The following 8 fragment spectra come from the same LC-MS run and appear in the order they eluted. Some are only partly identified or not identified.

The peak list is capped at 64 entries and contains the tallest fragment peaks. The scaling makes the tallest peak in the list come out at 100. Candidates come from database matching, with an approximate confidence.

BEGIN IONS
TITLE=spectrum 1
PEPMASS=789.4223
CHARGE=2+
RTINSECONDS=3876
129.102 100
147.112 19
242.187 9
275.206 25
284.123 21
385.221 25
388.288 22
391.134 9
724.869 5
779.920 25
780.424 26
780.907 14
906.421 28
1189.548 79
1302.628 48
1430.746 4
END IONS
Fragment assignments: 129.102: y1-H2O, 147.112: y1, 242.187: int(LK), 275.206: y2, 284.123: int(PAD), 385.221: b3, 388.288: y3, 779.920: p-H2O++, 780.424: p-NH3++, 906.421: b8, 1189.548: b11, 1302.628: b12, 1430.746: b13
Suggested sequence: RIDTMTTSPADLKK picked at isotope +1, 0.90

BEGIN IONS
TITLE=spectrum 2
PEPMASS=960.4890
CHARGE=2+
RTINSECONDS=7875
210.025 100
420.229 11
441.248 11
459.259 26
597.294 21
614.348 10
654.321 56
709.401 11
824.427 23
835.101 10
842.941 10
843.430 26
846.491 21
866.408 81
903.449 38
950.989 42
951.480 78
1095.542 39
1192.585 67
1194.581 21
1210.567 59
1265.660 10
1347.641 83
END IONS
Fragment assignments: 420.229: y3, 441.248: b4-H2O, 459.259: b4, 654.321: y5, 709.401: b6, 824.427: b7, 866.408: y7, 903.449: y15++, 950.989: p-H2O++, 951.480: p-NH3++, 1095.542: y9, 1192.585: y10-H2O, 1210.567: y10, 1265.660: b11, 1347.641: y11
Suggested sequence: LPFTLHDTKPDYAC[+57.0215]LK picked at isotope +1, 0.99

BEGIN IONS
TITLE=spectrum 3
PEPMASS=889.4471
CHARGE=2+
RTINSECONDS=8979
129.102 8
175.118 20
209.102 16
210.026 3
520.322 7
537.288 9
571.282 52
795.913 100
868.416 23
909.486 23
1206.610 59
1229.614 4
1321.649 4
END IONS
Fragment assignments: 175.118: y1, 520.322: y4, 571.282: b5, 795.913: y13++, 868.416: b8, 909.486: y7, 1206.610: y10, 1321.649: y11
Suggested sequence: GEIRDPAEPYEVVFR picked at isotope +1, 0.90

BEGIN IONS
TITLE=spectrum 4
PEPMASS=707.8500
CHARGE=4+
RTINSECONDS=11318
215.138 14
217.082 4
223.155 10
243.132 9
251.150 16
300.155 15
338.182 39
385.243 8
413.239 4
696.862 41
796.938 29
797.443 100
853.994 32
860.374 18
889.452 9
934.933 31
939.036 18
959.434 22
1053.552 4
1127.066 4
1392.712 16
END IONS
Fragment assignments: 696.862: y11++, 860.374: b7, 959.434: b8, 1392.712: y11
Suggested sequence: VSHTC[+57.0215]FQVLAYEPYVELC[+57.0215]EKINK picked at isotope +1, 0.60

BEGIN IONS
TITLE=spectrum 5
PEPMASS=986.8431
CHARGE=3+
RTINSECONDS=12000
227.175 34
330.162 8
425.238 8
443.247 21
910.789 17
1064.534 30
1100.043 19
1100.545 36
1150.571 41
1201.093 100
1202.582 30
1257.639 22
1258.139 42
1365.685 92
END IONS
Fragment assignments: 227.175: b2, 330.162: int(LSE), 425.238: b4-H2O, 443.247: b4, 910.789: y24+++, 1064.534: y18++, 1100.043: y19++, 1100.545: y19++ isotope, 1150.571: y20++, 1201.093: y21++, 1257.639: y22++, 1258.139: y22++ isotope, 1365.685: y24++
Suggested sequence: LLSEITTAYTEKEDQAGLEALRTFEK picked at isotope +2, 0.60

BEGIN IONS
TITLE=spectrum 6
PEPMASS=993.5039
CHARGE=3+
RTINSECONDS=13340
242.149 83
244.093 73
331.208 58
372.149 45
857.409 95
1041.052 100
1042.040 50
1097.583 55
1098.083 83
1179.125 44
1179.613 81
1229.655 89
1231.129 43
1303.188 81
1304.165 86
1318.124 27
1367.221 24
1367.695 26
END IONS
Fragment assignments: 242.149: int(LQ), 244.093: b2, 331.208: y3, 372.149: b3, 1041.052: y17++, 1097.583: y18++, 1098.083: y18++ isotope, 1179.125: y19++, 1229.655: y20++, 1303.188: y21++, 1367.221: y22++
Suggested sequence: DQQFTYLGLQTLYDRYFIHKDGVR picked at isotope +2, 0.90

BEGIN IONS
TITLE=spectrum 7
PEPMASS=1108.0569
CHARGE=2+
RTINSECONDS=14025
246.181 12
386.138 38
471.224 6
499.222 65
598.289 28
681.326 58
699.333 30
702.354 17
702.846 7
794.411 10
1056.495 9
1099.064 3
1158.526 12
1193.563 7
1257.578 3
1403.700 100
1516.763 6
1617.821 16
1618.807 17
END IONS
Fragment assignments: 246.181: y2, 386.138: b3, 471.224: a4, 499.222: b4, 598.289: b5, 681.326: b6-H2O, 699.333: b6, 702.354: y12++, 794.411: b7-H2O, 1056.495: y9, 1099.064: p-H2O++, 1193.563: y10, 1403.700: y12, 1516.763: y13, 1617.821: y14
Suggested sequence: C[+39.9949]LELVTLPIHSEC[+57.0215]TYAVVK, 0.40

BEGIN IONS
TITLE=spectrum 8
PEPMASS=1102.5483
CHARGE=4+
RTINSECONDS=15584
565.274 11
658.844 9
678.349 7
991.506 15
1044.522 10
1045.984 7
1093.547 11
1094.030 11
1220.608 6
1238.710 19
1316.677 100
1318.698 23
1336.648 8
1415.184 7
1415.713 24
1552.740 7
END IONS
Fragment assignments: 565.274: y4, 658.844: y11++, 678.349: y5, 991.506: y8, 1045.984: b18++, 1093.547: y19-NH3++, 1094.030: b19-NH3++, 1316.677: y11
Suggested sequence: GPFNEDTFAELPEKDWTLLVQAVDQFVPEVAELLENFR picked at isotope +1, 0.45; or GPFN[+0.9840]EDTFAELPEKDWTLLVQAVDQFVPEVAELLENFR, 0.05
The 1 Da shift has two readings: isotope or deamidation.

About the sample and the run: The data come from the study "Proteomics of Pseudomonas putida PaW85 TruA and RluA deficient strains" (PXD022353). This sample is of Pseudomonas putida KT2440 origin. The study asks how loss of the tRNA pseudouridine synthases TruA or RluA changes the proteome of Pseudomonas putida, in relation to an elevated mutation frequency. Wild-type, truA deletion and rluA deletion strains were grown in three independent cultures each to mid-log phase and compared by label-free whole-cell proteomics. The enzyme used for digestion was trypsin. Instrument used: LTQ Orbitrap XL.